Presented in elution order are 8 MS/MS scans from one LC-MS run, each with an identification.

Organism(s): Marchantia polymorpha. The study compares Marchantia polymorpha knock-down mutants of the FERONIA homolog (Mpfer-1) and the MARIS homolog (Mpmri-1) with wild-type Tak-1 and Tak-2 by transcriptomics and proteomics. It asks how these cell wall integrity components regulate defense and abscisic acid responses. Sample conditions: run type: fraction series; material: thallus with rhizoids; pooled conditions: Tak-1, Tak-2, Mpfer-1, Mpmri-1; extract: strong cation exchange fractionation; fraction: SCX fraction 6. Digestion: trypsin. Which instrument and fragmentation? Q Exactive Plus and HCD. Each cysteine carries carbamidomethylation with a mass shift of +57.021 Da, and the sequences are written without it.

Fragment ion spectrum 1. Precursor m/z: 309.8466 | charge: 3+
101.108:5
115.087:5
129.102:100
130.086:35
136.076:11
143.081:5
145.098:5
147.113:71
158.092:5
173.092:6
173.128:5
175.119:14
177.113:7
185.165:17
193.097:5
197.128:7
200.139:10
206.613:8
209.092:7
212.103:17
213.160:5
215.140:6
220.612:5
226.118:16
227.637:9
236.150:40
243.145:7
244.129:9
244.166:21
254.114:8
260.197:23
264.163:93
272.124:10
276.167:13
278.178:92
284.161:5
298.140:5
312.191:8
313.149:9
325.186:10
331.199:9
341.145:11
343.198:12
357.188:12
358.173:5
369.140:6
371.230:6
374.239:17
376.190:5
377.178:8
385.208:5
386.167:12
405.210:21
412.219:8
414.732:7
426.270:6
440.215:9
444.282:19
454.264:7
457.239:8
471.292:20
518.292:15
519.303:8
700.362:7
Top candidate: VKDNPNLK [0.99]
Explained intensity: 40%
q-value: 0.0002
Stretches of unproven order: none
Annotated peaks: imm K = 101.108, y1-H2O = 129.102, y1-NH3 = 130.086, y1 = 147.113, b4-NH3++ = 220.612, y4-NH3++ = 227.637, y4++ = 236.150, y2 = 260.197, b3-H2O = 325.186, b3 = 343.198, internal-KDN = 358.173, y3 = 374.239, y7++ = 414.732, b4-NH3 = 440.215, y4-NH3 = 454.264, b4 = 457.239, y4 = 471.292, y6 = 700.362

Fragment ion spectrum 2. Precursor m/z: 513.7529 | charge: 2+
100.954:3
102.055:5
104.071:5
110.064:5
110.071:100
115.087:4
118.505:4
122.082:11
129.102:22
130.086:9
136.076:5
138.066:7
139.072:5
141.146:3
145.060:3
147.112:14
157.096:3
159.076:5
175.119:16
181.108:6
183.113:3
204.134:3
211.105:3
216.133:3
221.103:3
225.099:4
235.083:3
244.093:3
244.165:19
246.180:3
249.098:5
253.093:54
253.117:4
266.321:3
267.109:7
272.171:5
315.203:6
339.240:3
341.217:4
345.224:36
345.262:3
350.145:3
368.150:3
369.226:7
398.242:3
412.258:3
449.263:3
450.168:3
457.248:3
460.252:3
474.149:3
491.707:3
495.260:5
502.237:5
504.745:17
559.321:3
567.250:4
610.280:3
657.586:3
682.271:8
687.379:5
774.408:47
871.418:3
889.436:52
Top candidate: HDSQVDGIR [0.99]
Explained intensity: 59%
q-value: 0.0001
Stretches of unproven order: G7-I8
Annotated peaks: imm H = 110.071, y1 = 175.119, a2 = 225.099, b2-H2O = 235.083, b2 = 253.093, y3 = 345.224, b4-H2O = 450.168, y4 = 460.252, prec-H2O++ = 504.745, y5 = 559.321, b5 = 567.250, b6 = 682.271, y6 = 687.379, y7 = 774.408, y8-H2O = 871.418, y8 = 889.436

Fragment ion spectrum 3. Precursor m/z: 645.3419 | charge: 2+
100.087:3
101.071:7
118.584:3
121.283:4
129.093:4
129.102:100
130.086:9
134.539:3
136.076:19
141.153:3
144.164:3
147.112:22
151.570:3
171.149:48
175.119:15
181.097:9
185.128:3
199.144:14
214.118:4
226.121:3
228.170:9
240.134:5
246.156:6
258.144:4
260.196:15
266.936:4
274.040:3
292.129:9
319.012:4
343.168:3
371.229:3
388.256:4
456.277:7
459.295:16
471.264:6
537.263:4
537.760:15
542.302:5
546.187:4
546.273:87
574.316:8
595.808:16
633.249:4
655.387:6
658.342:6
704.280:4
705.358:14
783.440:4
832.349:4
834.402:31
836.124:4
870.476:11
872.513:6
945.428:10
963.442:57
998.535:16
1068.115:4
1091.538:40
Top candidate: VVKEEMDAQLK [0.99]
Explained intensity: 74%
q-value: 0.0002
Stretches of unproven order: none
Annotated peaks: imm Q = 101.071, y1-H2O = 129.102, y1-NH3 = 130.086, y1 = 147.112, a2 = 171.149, b2 = 199.144, internal-VK = 228.170, internal-KE-H2O = 240.134, internal-KE = 258.144, y2 = 260.196, y3-NH3 = 371.229, y3 = 388.256, b4 = 456.277, y4 = 459.295, y9-H2O++ = 537.263, y9-NH3++ = 537.760, y9++ = 546.273, y5 = 574.316, y10++ = 595.808, y6 = 705.358, y7 = 834.402, y8-H2O = 945.428, y8 = 963.442, y9 = 1091.538

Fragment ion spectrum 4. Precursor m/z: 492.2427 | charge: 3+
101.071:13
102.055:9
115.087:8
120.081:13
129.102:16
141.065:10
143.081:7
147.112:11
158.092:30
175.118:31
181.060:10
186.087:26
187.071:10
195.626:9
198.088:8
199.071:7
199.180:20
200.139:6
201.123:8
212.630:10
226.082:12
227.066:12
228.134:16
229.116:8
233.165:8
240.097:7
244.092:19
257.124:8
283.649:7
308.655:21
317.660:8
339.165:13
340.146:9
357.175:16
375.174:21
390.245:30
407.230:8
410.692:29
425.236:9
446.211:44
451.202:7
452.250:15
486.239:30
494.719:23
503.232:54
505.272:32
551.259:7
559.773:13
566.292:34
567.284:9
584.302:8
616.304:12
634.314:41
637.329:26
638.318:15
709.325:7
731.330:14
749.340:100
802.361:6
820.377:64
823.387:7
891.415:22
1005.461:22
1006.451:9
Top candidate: QDLINAADEDSKR [0.99]
Explained intensity: 85%
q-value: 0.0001
Protein match: ATP synthase subunit b, chloroplastic (atpF, P06291)
Stretches of unproven order: Q1-D2, S11-K12
Annotated peaks: a1 = 101.071, imm E = 102.055, internal-AA-CO = 115.087, internal-AA = 143.081, y1-NH3 = 158.092, y1 = 175.118, internal-NA = 186.087, internal-AD = 187.071, y3++ = 195.626, internal-IN-CO = 200.139, internal-DL-CO = 201.123, b2-H2O = 226.082, b2-NH3 = 227.066, internal-IN = 228.134, internal-DL = 229.116, b2 = 244.092, internal-NAA = 257.124, y5-H2O++ = 308.655, y5++ = 317.660, b3-H2O = 339.165, b3-NH3 = 340.146, b3 = 357.175, y6++ = 375.174, y3 = 390.245, y7++ = 410.692, y8++ = 446.211, b4-H2O = 452.250, prec-H2O+++ = 486.239, y9-NH3++ = 494.719, y9++ = 503.232, y4 = 505.272, y10-NH3++ = 551.259, y10++ = 559.773, b5-H2O = 566.292, b5 = 584.302, y5-H2O = 616.304, y5 = 634.314, b6-H2O = 637.329, b6-NH3 = 638.318, y6-H2O = 731.330, y6 = 749.340, y7-H2O = 802.361, y7 = 820.377, b8-H2O = 823.387, y8 = 891.415, y9 = 1005.461

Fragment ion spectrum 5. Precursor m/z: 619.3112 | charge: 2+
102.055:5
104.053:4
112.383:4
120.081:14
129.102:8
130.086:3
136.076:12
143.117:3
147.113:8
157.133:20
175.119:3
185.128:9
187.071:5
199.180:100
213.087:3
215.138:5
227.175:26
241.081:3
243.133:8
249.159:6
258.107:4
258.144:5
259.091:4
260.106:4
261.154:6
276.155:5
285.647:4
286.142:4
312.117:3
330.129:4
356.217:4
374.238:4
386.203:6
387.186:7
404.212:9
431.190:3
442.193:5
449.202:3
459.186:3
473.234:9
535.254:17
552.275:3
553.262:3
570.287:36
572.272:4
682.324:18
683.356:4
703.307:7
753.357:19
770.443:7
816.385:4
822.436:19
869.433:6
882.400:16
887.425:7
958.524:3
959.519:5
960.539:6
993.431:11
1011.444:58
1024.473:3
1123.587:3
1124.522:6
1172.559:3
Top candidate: LIEEAFMQEK [0.99]
Explained intensity: 63%
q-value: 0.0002
Stretches of unproven order: none
Annotated peaks: imm E = 102.055, imm M = 104.053, imm F = 120.081, y1-H2O = 129.102, y1-NH3 = 130.086, y1 = 147.113, a2 = 199.180, internal-IE-CO = 215.138, b2 = 227.175, internal-EE-H2O = 241.081, internal-IE = 243.133, internal-QE = 258.107, y2-H2O = 258.144, internal-EE = 259.091, internal-MQ = 260.106, y2 = 276.155, internal-EEA-H2O = 312.117, internal-EEA = 330.129, b3 = 356.217, y3-H2O = 386.203, y3-NH3 = 387.186, y3 = 404.212, y4 = 535.254, y5 = 682.324, y6 = 753.357, y7 = 882.400, y8-H2O = 993.431, y8 = 1011.444, y9 = 1124.522
Likely also present: DKAEQMIAVGELPPDNK (3+, m/z 618.98): y2 = 261.154, y4 = 473.234, y5 = 570.287, b6 = 703.307, b7 = 816.385, y8 = 869.433, b8 = 887.425, b11 = 1172.559

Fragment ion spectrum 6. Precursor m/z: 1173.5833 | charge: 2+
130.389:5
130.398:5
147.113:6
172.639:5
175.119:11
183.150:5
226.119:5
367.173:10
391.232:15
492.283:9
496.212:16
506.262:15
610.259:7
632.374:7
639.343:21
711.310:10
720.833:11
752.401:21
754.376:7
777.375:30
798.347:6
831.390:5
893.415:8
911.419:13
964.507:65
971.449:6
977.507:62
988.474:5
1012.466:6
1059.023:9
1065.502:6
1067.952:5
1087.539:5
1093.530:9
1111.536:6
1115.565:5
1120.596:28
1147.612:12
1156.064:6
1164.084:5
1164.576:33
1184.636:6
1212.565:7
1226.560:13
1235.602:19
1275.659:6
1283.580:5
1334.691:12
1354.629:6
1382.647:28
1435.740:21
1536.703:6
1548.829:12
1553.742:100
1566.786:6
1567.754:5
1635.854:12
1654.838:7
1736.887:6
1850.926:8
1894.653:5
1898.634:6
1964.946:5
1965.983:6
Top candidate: ATGHENTSLTVDGVPIDSYITR [0.99]
Explained intensity: 46%
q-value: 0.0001
Stretches of unproven order: A1-T2, P15-I16, S18-T21
Annotated peaks: y1 = 175.119, b4 = 367.173, b5 = 496.212, b6 = 610.259, y5 = 639.343, b7 = 711.310, y6 = 754.376, b8 = 798.347, b9-H2O = 893.415, b9 = 911.419, y8 = 964.507, b10 = 1012.466, y19++ = 1059.023, y20++ = 1087.539, b11-H2O = 1093.530, b11 = 1111.536, y10 = 1120.596, prec-H2O++ = 1164.576, b12 = 1226.560, b13 = 1283.580, y12 = 1334.691, b14 = 1382.647, y13 = 1435.740, y14 = 1548.829, y15 = 1635.854, y16 = 1736.887, y17 = 1850.926

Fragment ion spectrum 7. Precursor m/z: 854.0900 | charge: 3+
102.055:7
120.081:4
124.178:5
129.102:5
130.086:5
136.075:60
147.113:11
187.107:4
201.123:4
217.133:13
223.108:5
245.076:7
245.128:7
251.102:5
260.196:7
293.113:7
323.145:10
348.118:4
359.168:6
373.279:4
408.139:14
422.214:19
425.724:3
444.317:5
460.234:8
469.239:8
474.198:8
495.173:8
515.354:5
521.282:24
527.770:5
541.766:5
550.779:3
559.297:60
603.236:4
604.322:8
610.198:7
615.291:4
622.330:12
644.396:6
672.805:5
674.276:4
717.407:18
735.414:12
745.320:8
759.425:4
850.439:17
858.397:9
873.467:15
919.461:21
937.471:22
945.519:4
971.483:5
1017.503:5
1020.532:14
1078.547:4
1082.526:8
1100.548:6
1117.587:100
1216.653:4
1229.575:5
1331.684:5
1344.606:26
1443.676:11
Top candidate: NAHVVTIDSYEDVPFNDEAALLK [0.99]
Explained intensity: 90%
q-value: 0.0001
Protein match: Granulins domain-containing protein (AXG93_223s1220, A0A176W807)
Stretches of unproven order: N1-H3, Y10-E11
Annotated peaks: imm E = 102.055, imm F = 120.081, y1-H2O = 129.102, y1-NH3 = 130.086, imm Y = 136.075, y1 = 147.113, internal-VT = 201.123, internal-PF-CO = 217.133, internal-SY-CO = 223.108, internal-ED = 245.076, internal-PF = 245.128, internal-SY = 251.102, y2 = 260.196, internal-YE = 293.113, b3 = 323.145, internal-PFN = 359.168, y3 = 373.279, internal-YED = 408.139, b4 = 422.214, b8++ = 425.724, y4 = 444.317, b9-H2O++ = 460.234, b9++ = 469.239, internal-PFND = 474.198, internal-DSYE = 495.173, y5 = 515.354, b5 = 521.282, b10-H2O++ = 541.766, y10++ = 559.297, internal-PFNDE = 603.236, b6-H2O = 604.322, b11++ = 615.291, b6 = 622.330, y6 = 644.396, b12++ = 672.805, internal-PFNDEA = 674.276, b7-H2O = 717.407, b7 = 735.414, y7 = 759.425, b8 = 850.439, y8 = 873.467, b9-H2O = 919.461, b9 = 937.471, y9 = 1020.532, b10-H2O = 1082.526, y10 = 1117.587, y11 = 1216.653, b11 = 1229.575, y12 = 1331.684, b12 = 1344.606, b13 = 1443.676

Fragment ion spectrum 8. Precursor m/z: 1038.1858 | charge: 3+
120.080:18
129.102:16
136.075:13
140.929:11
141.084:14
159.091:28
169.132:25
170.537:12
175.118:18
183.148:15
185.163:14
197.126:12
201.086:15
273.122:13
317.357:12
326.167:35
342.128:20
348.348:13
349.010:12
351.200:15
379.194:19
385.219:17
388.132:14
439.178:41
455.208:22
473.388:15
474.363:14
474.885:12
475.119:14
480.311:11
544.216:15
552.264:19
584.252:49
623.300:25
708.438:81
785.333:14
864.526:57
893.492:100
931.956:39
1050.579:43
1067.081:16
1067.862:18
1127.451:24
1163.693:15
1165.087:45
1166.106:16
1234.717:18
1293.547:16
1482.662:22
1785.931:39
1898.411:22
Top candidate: EAPVEEEPEDTTPPEDIALWGVPLLHTK [0.90]
Explained intensity: 53%
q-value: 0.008
Stretches of unproven order: E1-A2, P3-E7, P8-T12, P13-I17, L19-W20, G21-V22, P23-L25, H26-K28
Annotated peaks: y1-H2O = 129.102, imm W = 159.091, b2 = 201.086, internal-PVE = 326.167, internal-PED = 342.128, b4-H2O = 379.194, y3 = 385.219, internal-EEE = 388.132, internal-PPED = 439.178, internal-PVEE = 455.208, internal-PPEDI = 552.264, internal-PVEEE = 584.252, internal-PPEDIA = 623.300, y6 = 708.438, y8 = 864.526, y16++ = 893.492, y10 = 1163.693, y21++ = 1165.087, y11 = 1234.717